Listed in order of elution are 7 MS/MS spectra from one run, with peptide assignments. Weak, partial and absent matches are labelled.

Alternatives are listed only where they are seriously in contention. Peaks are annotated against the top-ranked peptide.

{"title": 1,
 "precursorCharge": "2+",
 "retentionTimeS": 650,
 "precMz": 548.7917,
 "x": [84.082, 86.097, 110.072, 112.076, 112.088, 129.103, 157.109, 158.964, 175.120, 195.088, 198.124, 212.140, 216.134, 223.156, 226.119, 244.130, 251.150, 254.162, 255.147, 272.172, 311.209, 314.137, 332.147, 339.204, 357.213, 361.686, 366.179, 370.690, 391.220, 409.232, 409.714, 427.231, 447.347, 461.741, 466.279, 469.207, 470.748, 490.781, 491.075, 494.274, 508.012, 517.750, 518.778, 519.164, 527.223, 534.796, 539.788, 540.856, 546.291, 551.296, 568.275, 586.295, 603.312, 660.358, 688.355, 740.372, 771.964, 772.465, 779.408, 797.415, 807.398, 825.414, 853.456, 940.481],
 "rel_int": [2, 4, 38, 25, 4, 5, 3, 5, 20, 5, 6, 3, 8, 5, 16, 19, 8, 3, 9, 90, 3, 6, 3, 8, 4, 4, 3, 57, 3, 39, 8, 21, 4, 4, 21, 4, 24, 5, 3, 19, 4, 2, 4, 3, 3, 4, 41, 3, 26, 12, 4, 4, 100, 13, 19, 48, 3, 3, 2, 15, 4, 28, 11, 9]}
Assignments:
| m/z | ion |
|---|---|
| 86.097 | immonium L/I |
| 110.072 | immonium H |
| 112.088 | immonium R-NH3 |
| 129.103 | a1+ |
| 157.109 | y1-H2O+ |
| 175.120 | y1+ |
| 195.088 | int(HG) |
| 216.134 | a2+ |
| 223.156 | int(LH-CO) |
| 226.119 | b2-H2O+ |
| 244.130 | b2+ |
| 251.150 | int(LH) |
| 254.162 | y2-H2O+ |
| 255.147 | y2-NH3+ |
| 272.172 | y2+ |
| 332.147 | int(HGH) |
| 339.204 | b3-H2O+ |
| 357.213 | b3+ |
| 370.690 | y6++ |
| 391.220 | y3-H2O+ |
| 409.232 | y3+ |
| 427.231 | y7++ |
| 461.741 | b8++ |
| 466.279 | a4+ |
| 469.207 | int(HGHH) |
| 470.748 | y8++ |
| 494.274 | b4+ |
| 539.788 | prec-H2O++ |
| 546.291 | y4+ |
| 551.296 | b5+ |
| 603.312 | y5+ |
| 660.358 | a6+ |
| 688.355 | b6+ |
| 740.372 | y6+ |
| 797.415 | a7+ |
| 807.398 | b7-H2O+ |
| 825.414 | b7+ |
| 853.456 | y7+ |
| 940.481 | y8+ |
Rank 1: K[Formyl]SLHGHHPR, 55%; else [Formyl]-KSLHGHHPR, 35%

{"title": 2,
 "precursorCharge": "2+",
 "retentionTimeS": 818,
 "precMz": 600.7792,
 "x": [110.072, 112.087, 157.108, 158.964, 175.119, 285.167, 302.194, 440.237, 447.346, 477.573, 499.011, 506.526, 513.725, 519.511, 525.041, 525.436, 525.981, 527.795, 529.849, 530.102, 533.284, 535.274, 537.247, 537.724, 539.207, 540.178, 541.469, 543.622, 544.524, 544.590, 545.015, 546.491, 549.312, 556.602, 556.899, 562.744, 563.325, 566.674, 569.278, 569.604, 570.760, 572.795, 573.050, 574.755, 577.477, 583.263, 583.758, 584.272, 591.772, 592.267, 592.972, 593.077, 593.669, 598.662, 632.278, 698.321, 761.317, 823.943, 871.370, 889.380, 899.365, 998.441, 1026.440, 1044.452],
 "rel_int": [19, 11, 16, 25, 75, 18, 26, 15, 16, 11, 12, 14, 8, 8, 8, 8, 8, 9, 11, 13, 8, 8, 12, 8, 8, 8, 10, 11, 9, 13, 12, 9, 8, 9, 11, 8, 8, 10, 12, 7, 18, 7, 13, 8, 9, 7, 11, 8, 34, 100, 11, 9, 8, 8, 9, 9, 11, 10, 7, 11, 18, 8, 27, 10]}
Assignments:
| m/z | ion |
|---|---|
| 110.072 | immonium H |
| 112.087 | immonium R-NH3 |
| 157.108 | y1-H2O+ |
| 175.119 | y1+ |
| 285.167 | b2+ |
| 440.237 | y3+ |
| 513.725 | b7++ |
| 569.278 | y4+ |
| 591.772 | prec-H2O++ |
| 592.267 | prec-NH3++ |
| 632.278 | b4+ |
| 698.321 | y5+ |
| 761.317 | b5+ |
| 871.370 | b6-H2O+ |
| 889.380 | b6+ |
| 899.365 | y6-NH3+ |
| 998.441 | a7+ |
| 1026.440 | b7+ |
| 1044.452 | y7+ |
Rank 1: RQW[Dioxidation]EEQHR, 90%

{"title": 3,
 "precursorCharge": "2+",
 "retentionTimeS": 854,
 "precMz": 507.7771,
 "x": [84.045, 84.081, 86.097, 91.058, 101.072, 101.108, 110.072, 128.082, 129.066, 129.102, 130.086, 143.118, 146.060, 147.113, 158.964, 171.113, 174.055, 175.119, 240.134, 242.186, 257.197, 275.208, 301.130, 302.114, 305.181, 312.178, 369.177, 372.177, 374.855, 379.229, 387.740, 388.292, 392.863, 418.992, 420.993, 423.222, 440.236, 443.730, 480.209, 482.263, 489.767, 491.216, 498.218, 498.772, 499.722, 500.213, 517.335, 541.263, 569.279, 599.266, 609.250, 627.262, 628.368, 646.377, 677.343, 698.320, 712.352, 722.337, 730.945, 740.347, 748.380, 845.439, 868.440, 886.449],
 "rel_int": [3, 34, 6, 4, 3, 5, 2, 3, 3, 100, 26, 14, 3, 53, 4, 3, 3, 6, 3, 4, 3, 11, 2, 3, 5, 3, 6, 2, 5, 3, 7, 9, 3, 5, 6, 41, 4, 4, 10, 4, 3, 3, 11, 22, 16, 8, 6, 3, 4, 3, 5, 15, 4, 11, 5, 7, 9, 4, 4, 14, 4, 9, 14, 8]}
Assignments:
| m/z | ion |
|---|---|
| 84.045 | immonium E-H2O |
| 84.081 | immonium K-NH3 |
| 86.097 | immonium L/I |
| 101.108 | a1+ |
| 129.102 | y1-H2O+ |
| 130.086 | y1-NH3+ |
| 147.113 | y1+ |
| 240.134 | b2+ |
| 242.186 | int(LK) |
| 257.197 | y2-H2O+ |
| 275.208 | y2+ |
| 369.177 | b3+ |
| 372.177 | int(EEL) |
| 388.292 | y3+ |
| 443.730 | y7++ |
| 480.209 | b4-H2O+ |
| 498.218 | b4+ |
| 498.772 | prec-H2O++ |
| 517.335 | y4+ |
| 599.266 | a5+ |
| 609.250 | b5-H2O+ |
| 627.262 | b5+ |
| 628.368 | y5-H2O+ |
| 646.377 | y5+ |
| 712.352 | a6+ |
| 722.337 | b6-H2O+ |
| 740.347 | b6+ |
| 868.440 | b7+ |
| 886.449 | y7+ |
Rank 1: KE[Dehydrated]EEELKK, 55%; else KEE[Dehydrated]EELKK, 35%

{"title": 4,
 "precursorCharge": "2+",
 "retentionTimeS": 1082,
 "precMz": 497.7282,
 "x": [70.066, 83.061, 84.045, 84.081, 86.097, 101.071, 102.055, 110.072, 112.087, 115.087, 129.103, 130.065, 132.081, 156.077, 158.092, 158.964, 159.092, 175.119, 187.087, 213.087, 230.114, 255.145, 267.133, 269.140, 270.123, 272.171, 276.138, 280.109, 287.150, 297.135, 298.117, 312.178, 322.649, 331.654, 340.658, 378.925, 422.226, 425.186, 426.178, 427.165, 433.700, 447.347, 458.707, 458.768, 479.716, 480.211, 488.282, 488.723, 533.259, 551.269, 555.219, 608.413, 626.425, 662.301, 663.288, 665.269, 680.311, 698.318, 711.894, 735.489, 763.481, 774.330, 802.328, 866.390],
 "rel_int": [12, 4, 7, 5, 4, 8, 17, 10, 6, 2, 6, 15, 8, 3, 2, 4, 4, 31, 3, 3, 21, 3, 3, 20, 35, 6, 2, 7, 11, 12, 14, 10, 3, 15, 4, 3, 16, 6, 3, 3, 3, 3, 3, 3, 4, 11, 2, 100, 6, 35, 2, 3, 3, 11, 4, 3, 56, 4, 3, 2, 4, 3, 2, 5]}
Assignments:
| m/z | ion |
|---|---|
| 84.045 | immonium E-H2O |
| 101.071 | a1+ |
| 102.055 | immonium E |
| 110.072 | immonium H |
| 112.087 | immonium R-NH3 |
| 158.092 | y1-NH3+ |
| 159.092 | immonium W |
| 175.119 | y1+ |
| 267.133 | y4-H2O++ |
| 276.138 | y4++ |
| 287.150 | a2+ |
| 297.135 | b2-H2O+ |
| 298.117 | b2-NH3+ |
| 312.178 | y2+ |
| 331.654 | y5-H2O++ |
| 340.658 | y5++ |
| 422.226 | y3-H2O+ |
| 425.186 | y6-NH3++ |
| 426.178 | b3-H2O+ |
| 427.165 | b3-NH3+ |
| 433.700 | y6++ |
| 488.723 | prec-H2O++ |
| 533.259 | y4-H2O+ |
| 551.269 | y4+ |
| 555.219 | b4+ |
| 662.301 | y5-H2O+ |
| 663.288 | y5-NH3+ |
| 665.269 | b5-H2O+ |
| 680.311 | y5+ |
| 802.328 | b6-H2O+ |
| 866.390 | y6+ |
Rank 1: QWEE[Dehydrated]QHR, 55%

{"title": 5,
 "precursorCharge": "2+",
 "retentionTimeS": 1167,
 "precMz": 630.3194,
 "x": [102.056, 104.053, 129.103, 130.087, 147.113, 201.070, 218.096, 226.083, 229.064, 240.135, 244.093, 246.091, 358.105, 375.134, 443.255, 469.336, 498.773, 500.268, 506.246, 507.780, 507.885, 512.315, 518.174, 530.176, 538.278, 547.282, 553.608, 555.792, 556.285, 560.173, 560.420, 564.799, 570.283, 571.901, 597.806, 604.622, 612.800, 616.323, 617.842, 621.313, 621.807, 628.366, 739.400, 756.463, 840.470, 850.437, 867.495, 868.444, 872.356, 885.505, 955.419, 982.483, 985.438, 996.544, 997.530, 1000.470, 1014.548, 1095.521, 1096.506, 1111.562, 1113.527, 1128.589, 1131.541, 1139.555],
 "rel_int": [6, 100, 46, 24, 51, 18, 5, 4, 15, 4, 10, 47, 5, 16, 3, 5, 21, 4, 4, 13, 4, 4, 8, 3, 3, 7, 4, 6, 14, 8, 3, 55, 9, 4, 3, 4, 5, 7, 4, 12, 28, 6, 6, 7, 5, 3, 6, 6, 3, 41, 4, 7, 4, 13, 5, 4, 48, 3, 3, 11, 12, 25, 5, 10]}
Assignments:
| m/z | ion |
|---|---|
| 102.056 | immonium E |
| 104.053 | immonium M |
| 129.103 | y1-H2O+ |
| 130.087 | y1-NH3+ |
| 147.113 | y1+ |
| 218.096 | a2+ |
| 226.083 | int(NE-H2O) |
| 229.064 | b2-NH3+ |
| 244.093 | int(NE) |
| 246.091 | b2+ |
| 358.105 | b3-NH3+ |
| 375.134 | b3+ |
| 443.255 | y7++ |
| 498.773 | y8-H2O++ |
| 507.780 | y8++ |
| 555.792 | y9-H2O++ |
| 556.285 | y9-NH3++ |
| 564.799 | y9++ |
| 621.313 | prec-H2O++ |
| 621.807 | prec-NH3++ |
| 628.366 | y5+ |
| 756.463 | y6+ |
| 867.495 | y7-H2O+ |
| 885.505 | y7+ |
| 985.438 | b8+ |
| 996.544 | y8-H2O+ |
| 997.530 | y8-NH3+ |
| 1014.548 | y8+ |
| 1095.521 | b9-H2O+ |
| 1096.506 | b9-NH3+ |
| 1111.562 | y9-NH3+ |
| 1113.527 | b9+ |
| 1128.589 | y9+ |
Rank 1: MNEEKEE[Dehydrated]LKK, 45%; else MNEEKE[Dehydrated]ELKK, 40%

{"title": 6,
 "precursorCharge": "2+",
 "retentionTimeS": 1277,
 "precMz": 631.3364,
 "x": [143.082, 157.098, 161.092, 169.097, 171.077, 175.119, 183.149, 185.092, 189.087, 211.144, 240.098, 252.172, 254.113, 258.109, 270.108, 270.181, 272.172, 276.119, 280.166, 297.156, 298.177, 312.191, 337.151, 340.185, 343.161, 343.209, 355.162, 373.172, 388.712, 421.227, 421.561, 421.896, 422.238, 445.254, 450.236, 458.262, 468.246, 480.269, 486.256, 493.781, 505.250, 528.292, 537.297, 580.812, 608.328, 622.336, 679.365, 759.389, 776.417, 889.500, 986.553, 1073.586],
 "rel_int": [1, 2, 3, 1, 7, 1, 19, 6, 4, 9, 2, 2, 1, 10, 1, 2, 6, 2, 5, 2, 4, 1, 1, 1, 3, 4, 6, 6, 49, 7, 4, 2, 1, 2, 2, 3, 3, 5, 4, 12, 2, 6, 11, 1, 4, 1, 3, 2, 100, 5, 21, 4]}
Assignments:
| m/z | ion |
|---|---|
| 157.098 | int(SP-CO) |
| 161.092 | a2+ |
| 169.097 | int(PA) |
| 171.077 | b2-H2O+ |
| 175.119 | y1+ |
| 183.149 | int(PI-CO) |
| 185.092 | int(SP) |
| 189.087 | b2+ |
| 211.144 | int(PI) |
| 258.109 | b3-H2O+ |
| 272.172 | y2+ |
| 276.119 | b3+ |
| 280.166 | int(SPI-H2O) |
| 297.156 | int(PAQ) |
| 298.177 | int(SPI) |
| 340.185 | y6++ |
| 343.209 | y3+ |
| 355.162 | b4-H2O+ |
| 373.172 | b4+ |
| 388.712 | y7++ |
| 445.254 | y8++ |
| 458.262 | a5+ |
| 468.246 | b5-H2O+ |
| 480.269 | y4+ |
| 486.256 | b5+ |
| 493.781 | y9++ |
| 505.250 | int(PAQHA) |
| 528.292 | y10-H2O++ |
| 537.297 | y10++ |
| 580.812 | y11++ |
| 608.328 | y5+ |
| 622.336 | prec-H2O++ |
| 679.365 | y6+ |
| 759.389 | y7-NH3+ |
| 776.417 | y7+ |
| 889.500 | y8+ |
| 986.553 | y9+ |
| 1073.586 | y10+ |
Rank 1: TSSPIPAQHAPR, 99%

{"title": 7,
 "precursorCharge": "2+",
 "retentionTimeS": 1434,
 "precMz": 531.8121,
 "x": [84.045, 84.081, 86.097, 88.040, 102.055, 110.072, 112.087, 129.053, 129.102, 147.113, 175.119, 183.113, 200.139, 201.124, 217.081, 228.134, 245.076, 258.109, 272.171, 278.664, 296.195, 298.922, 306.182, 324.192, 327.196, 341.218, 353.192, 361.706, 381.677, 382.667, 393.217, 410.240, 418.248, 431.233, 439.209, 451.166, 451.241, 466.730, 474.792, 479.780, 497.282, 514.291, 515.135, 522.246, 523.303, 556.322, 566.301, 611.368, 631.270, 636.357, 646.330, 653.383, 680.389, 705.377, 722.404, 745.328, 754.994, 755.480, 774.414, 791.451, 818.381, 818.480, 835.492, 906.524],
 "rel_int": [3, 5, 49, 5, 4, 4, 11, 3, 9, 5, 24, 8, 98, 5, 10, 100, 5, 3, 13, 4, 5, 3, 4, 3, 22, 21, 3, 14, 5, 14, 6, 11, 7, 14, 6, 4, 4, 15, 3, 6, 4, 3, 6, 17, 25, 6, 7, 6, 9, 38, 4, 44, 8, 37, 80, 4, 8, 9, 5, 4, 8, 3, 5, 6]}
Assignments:
| m/z | ion |
|---|---|
| 84.045 | immonium Q-NH3 |
| 86.097 | immonium L/I |
| 112.087 | immonium R-NH3 |
| 175.119 | y1+ |
| 183.113 | int(LS[Dehydrated]) |
| 200.139 | a2+ |
| 228.134 | b2+ |
| 272.171 | y2+ |
| 296.195 | int(LLS[Dehydrated]) |
| 324.192 | b3-NH3+ |
| 327.196 | y5++ |
| 341.218 | b3+ |
| 353.192 | y6-NH3++ |
| 361.706 | y6++ |
| 393.217 | b4-NH3+ |
| 410.240 | b4+ |
| 418.248 | y7++ |
| 451.241 | int(S[Dehydrated]PQR) |
| 474.792 | y8++ |
| 523.303 | prec-NH3++ |
| 636.357 | y5-NH3+ |
| 653.383 | y5+ |
| 705.377 | y6-NH3+ |
| 722.404 | y6+ |
| 791.451 | b7+ |
| 835.492 | y7+ |
Rank 1: NLLS[Dehydrated]PQRPR, 90%

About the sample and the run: Organism(s): Homo sapiens. Protein digestion was performed with trypsin. Instrument and fragmentation method: Q Exactive, HCD.